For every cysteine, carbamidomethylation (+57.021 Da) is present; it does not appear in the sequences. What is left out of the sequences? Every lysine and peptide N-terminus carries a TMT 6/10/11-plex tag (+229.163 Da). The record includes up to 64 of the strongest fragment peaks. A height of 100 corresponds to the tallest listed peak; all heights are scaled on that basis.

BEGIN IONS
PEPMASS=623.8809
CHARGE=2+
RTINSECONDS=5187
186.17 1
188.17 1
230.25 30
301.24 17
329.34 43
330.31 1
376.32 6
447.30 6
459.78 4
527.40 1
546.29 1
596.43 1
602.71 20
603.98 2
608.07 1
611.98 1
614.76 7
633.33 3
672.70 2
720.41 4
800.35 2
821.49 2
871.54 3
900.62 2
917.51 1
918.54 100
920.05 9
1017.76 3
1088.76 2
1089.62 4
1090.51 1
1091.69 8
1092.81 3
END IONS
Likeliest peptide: VPTSWAK (0.99)
Modified residues: only the fixed ones
Calculated mass: 1245.7487 Da
Protein match: Dynein heavy chain 17 (PAPYR_7802, A0ABQ8UEL3)
Protein positions: 4652-4658
Observed mass: 1245.747 Da
Residues whose order the peaks leave open: P2-T3
Peaks accounted for: 301.24 (a1); 329.34 (b1); 376.32 (y1); 447.30 (y2); 459.78 (y6^2); 527.40 (b3); 596.43 (b4-H2O); 614.76 (precursor-H2O^2); 633.33 (y3); 720.41 (y4); 871.54 (b6); 900.62 (y6-H2O); 918.54 (y6)

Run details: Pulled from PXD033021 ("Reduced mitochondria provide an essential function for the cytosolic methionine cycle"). This sample is of Paratrimastix pyriformis origin. Sample details: material: cells; tmt channels: differential centrifugation subcellular fractions (LOPIT). The peptides result from digestion with trypsin. Measured on Orbitrap Fusion (CID). Low-resolution MS/MS; allow 0.5 m/z on fragment masses.